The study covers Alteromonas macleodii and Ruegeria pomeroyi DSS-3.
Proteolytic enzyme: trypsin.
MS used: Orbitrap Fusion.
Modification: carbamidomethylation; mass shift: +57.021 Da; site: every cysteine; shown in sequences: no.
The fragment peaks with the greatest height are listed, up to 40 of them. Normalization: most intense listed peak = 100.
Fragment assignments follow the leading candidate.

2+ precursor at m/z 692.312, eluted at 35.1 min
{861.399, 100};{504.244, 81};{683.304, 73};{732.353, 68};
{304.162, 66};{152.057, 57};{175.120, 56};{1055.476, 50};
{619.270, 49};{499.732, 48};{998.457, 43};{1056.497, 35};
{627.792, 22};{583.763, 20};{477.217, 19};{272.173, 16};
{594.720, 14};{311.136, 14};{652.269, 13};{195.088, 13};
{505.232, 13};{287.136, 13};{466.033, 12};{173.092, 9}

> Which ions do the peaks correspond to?
175.120,y1 +R
304.162,y2 +E
504.244,y4 +AE
619.270,y5 +D
732.353,y6 +I
861.399,y7 +E
998.457,y8 +H
499.732,y8++
1055.476,y9 +G
627.792,y11++ +AQ
652.269,b6
287.136,y2-NH3
583.763,y10-NH3++
311.136,b3-H2O
173.092,a2
683.304,parent-H2O++
195.088,int(GH)

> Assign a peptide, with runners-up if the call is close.
* EAQGHEIDAEER (secure)

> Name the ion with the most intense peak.
The ion y7 accounts for m/z 861.399: the last 7 residues (EIDAEER), charge 1+.

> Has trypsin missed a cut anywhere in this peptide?
The peptide contains none.

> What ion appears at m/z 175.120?
At m/z 175.120: y1, corresponding to the last residue (R), charge 1+.